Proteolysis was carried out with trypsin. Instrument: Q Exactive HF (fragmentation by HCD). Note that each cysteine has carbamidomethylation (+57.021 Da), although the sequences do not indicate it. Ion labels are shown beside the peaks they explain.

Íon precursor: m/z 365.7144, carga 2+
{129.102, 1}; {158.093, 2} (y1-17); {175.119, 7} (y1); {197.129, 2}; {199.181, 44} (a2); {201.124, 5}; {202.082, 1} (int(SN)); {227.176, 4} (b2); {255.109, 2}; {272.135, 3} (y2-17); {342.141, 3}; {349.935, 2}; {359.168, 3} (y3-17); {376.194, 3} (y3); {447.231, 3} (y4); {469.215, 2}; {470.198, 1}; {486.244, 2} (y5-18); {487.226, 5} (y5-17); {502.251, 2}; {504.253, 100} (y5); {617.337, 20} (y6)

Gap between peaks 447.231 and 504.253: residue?
Delta = 57.022; match: glycine (G) (residue mass 57.021).

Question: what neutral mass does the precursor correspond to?
The expression (m/z − 1.00728) × 2 evaluates to 729.414 Da.

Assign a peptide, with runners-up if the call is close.
- IIGASNR (confidence 99%)

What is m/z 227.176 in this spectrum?
The peak at m/z 227.176 is assigned to b2, which represents the first 2 residues (II), charge 1+.